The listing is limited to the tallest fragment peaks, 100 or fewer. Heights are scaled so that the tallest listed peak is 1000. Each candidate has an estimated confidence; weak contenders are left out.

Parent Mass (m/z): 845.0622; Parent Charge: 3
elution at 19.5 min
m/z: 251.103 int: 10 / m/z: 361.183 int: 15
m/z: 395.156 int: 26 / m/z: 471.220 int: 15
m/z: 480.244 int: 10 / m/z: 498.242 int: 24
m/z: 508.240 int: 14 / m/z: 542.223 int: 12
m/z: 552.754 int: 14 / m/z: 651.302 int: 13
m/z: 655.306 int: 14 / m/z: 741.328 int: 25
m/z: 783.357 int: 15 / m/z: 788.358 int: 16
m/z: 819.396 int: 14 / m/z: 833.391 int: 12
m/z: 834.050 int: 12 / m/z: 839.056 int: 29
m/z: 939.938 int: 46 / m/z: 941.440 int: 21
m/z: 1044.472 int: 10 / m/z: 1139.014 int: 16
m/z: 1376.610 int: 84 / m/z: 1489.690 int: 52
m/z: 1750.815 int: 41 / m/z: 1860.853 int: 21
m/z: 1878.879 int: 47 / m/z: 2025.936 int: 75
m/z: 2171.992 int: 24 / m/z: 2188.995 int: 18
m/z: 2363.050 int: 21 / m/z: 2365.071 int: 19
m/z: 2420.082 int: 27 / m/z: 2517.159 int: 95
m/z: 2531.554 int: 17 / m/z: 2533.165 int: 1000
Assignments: [(361.18, "y3+ +GER"), (498.24, "y4+ +H"), (741.33, "y6+ +NE"), (941.44, "y8+ +TV"), (471.22, "y8++"), (552.75, "y9++ +Y"), (1376.61, "y12+ +GSQ"), (1489.69, "y13+ +I"), (1750.82, "y15+ +NF"), (1878.88, "y16+ +Q"), (939.94, "y16++"), (2025.94, "y17+ +F"), (2189.00, "y18+ +Y"), (2363.05, "y20+ +SS"), (788.36, "y20+++"), (2420.08, "y21+ +G"), (508.24, "b5+"), (655.31, "b6+ +F"), (783.36, "b7+ +Q"), (1044.47, "b9+ +NF"), (651.30, "y11-H2O++"), (1860.85, "y16-H2O+"), (2171.99, "y18-NH3+"), (480.24, "a5+"), (839.06, "prec-H2O+++"), (2533.17, "prec+"), (395.16, "int. GSSY")]
Putative peptide: IGSSYFQNFIGSQYTVNEHGER 0.99
Calculated monoisotopic mass: 2532.1670 Da | Explained intensity: 89% | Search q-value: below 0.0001 | Protein match: Anaerobic ribonucleoside-triphosphate reductase (Amuc_0862, B2UQG0) | Location: 379-400 | Protein's organism: Akkermansia muciniphila

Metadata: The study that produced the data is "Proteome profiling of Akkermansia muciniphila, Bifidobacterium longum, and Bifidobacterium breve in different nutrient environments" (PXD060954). organism=Akkermansia muciniphila ATCC BAA-835. The sample: strain: ATCC BAA-835; treatment: monoculture; medium: BHI base medium; material: cell pellet; time: 24 h. The proteins were cleaved with trypsin. The mass spectrometer was timsTOF Pro.